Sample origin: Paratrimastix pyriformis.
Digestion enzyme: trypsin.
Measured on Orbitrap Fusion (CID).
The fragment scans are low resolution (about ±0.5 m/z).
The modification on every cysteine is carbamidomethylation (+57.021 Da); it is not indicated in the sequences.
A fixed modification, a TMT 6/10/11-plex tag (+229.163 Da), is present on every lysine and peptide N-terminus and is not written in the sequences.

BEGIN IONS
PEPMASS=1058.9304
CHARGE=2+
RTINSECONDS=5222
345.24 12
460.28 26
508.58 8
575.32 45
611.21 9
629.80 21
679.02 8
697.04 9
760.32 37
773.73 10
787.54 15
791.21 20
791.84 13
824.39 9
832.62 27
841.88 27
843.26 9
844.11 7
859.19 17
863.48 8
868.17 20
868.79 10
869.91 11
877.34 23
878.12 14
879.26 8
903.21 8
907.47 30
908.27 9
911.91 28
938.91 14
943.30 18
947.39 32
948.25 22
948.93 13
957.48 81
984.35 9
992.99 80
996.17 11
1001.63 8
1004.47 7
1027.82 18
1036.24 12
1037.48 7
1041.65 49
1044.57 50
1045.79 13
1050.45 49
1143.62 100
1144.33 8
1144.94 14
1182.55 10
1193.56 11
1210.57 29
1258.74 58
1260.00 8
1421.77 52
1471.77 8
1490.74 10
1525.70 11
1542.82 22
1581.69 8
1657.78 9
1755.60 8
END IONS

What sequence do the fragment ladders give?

A neutral mass of 2115.846 Da follows from the precursor at m/z 1058.9304 with charge 2+.

y series (read from the C-terminus; start 19.018, water plus a proton):
y ion 1210.57: +1191.55 = a stretch that the mass alone does not identify
y ion 1471.77: +261.20 = a gap that fits C(+57.02) + T, or F + N, or M(+15.99) + N (order open)
y ion 1542.82: +71.05 = A
y ion 1657.78: +114.96 = D
Gap from the last y ion to MH+: 459.07 = a gap that fits D + D, or E + T, or M + V, after taking off the terminal +229.16 (order open)

b series read N-terminus first; origin at a proton (1.007):
b1 345.24: +344.23 = D with the terminal +229.16
b2 460.28: +115.04 = D
b3 575.32: +115.04 = D
b5 760.32: +185.00 = a gap that fits A + N, or G + Q (order open)
b6 907.47: +147.15 = F
b7 1044.57: +137.10 = H
b8 1143.62: +99.05 = V
b9 1258.74: +115.12 = D
b10 1421.77: +163.03 = Y
b11 1581.69: +159.92 = C(+57.02)
How far from the last b ion to MH+ minus water? 517.15 = a gap that fits C(+57.02) + K(+229.16) (order open)

The complement of y 1471.77 lies 114.23 from b 760.32: N

Putting the steps together: DDDANFHVDYC(517.15 Da). This is not a full sequence.

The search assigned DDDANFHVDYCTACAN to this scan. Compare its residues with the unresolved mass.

Gap 517.15 -> TAC[Carbamidomethyl]AN (517.195)
The whole peptide comes to 2115.847 Da, against 2115.846 measured.

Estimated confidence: 99%
Matched peaks: 345.24: b1, 460.28: b2, 575.32: b3, 760.32: b5, 907.47: b6, 908.27: b6 iso1, 957.48: b14^2, 992.99: b15^2, 1044.57: b7, 1143.62: b8, 1193.56: y10-NH3, 1210.57: y10, 1258.74: b9, 1421.77: b10, 1471.77: y12, 1525.70: y13-NH3, 1542.82: y13, 1581.69: b11, 1657.78: y14, 1755.60: y15-NH3